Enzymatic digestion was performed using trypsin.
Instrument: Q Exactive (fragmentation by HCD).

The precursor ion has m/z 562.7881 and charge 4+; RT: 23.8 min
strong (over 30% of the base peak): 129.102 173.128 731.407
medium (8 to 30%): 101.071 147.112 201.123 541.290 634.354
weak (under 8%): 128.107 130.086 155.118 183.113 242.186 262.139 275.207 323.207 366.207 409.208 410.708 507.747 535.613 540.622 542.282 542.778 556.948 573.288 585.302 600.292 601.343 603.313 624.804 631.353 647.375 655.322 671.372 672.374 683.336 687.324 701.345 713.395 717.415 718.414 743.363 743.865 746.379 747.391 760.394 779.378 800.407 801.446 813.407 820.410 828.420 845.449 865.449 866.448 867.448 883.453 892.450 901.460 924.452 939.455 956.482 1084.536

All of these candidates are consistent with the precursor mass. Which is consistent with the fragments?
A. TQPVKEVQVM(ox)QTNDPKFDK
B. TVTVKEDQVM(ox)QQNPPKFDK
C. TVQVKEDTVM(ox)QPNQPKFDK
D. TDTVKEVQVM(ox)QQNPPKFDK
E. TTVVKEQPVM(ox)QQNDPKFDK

Candidate B. Series b and y, matched ions: 5 for A, 13 for B, 11 for C, 10 for D and 7 for E.

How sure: 99%
Ion assignments: 147.112 [y(1)]; 262.139 [y(2)]; 409.208 [y(3)]; 634.354 [y(5)]; 731.407 [y(6)]; 366.207 [y(6)++]; 845.449 [y(7)]; 624.804 [y(10)++]; 924.452 [y(15)++]; 683.336 [y(17)+++]; 201.123 [b(2)]; 901.460 [b(8)]; 701.345 [b(18)+++]; 129.102 [y(1)-H2O]; 130.086 [y(1)-NH3]; 713.395 [y(6)-H2O]; 828.420 [y(7)-NH3]; 956.482 [y(8)-NH3]; 1084.536 [y(9)-NH3]; 542.282 [y(9)-H2O++]; 542.778 [y(9)-NH3++]; 892.450 [y(15)-CH4SO++]; 183.113 [b(2)-H2O]; 883.453 [b(8)-H2O]; 173.128 [a(2)]; 323.207 [int PPK]; 585.302 [int PPKFD]; 101.071 [Imm-Q]